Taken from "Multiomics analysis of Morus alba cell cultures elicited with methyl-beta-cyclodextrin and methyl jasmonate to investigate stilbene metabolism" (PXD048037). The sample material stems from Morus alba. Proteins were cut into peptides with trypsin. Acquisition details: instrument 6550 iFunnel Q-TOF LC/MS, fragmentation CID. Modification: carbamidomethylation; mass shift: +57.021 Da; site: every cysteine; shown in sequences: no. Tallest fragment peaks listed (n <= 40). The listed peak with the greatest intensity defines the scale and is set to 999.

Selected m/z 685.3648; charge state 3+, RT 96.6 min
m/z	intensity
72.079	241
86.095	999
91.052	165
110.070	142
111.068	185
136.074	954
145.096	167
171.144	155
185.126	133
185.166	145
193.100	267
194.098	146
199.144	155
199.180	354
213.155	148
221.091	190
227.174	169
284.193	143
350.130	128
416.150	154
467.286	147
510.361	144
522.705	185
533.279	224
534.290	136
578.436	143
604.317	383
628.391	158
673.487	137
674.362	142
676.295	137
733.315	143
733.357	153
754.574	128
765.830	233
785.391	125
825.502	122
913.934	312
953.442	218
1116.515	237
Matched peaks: y4 533.279, y5 +A 604.317, y6 +E 733.357, y8 +GY 953.442, b2 +LA 185.126, b3 +V 284.193, b5 +LL 510.361, b8 +ISD 825.502, int(LL-CO) 199.180, int(YG) 221.091, int(LL) 227.174, int(GYE) 350.130, V immonium 72.079, L/I immonium 86.095, Y immonium 136.074
Matches:
  LAVLLISDIYGYEAPNFR, probable
Calculated monoisotopic mass: 2053.0884 Da
Error: -7.7 ppm
Intensity explained: 52%
Backbone bonds with an ion: 8 of 17
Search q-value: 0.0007
Protein match: Dienelactone hydrolase domain-containing protein (L484_010042, W9RWJ6)
Position in protein: 40-57
Precursor neutral mass: 2053.073 Da